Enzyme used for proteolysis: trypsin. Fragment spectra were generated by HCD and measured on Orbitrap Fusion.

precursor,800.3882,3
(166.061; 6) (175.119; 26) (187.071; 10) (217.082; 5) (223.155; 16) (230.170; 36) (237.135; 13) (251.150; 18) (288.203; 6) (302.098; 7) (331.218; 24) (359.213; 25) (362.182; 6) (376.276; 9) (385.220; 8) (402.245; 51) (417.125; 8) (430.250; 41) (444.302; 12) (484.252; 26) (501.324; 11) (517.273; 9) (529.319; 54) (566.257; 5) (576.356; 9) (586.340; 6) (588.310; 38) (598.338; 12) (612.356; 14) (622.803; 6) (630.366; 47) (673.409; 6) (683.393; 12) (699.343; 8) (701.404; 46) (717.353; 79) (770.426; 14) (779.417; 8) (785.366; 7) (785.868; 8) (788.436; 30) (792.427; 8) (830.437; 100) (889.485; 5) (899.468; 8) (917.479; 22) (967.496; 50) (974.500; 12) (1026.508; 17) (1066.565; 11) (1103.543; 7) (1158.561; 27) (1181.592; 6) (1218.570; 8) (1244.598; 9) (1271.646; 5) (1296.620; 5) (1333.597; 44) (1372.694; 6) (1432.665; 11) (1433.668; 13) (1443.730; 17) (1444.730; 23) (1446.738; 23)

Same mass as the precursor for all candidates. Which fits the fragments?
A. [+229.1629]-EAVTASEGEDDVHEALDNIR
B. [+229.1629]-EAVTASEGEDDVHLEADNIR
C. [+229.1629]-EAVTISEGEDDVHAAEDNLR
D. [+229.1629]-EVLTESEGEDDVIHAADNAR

B; [+229.1629]-EAVTASEGEDDVHLEADNIR.

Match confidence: secure, 99%
Labelled peaks:
830.437: y7
717.353: y6
529.319: b3
402.245: y3
967.496: y8
630.366: b4
701.404: b5
1333.597: b11
430.250: b2
588.310: y5
230.170: tag ion
788.436: b6
484.252: y8(2+)
175.119: y1
359.213: b1
331.218: a1
917.479: b7
251.150: int HL
223.155: int HL-28
770.426: b6-18
612.356: b4-18
1433.668: b12 13C
237.135: int VH
974.500: b8
683.393: b5-18
1432.665: b12
501.324: a3
1066.565: y9
187.071: int EG
517.273: y4
385.220: y3-17
1218.570: b10
699.343: y6-18
899.468: b7-18
785.868: b13(2+) 13C
417.125: int GEDD
1103.543: b9
302.098: int GED
785.366: b13(2+)
1181.592: y10
288.203: y2
673.409: a5
217.082: int SE
889.485: a7
1296.620: y11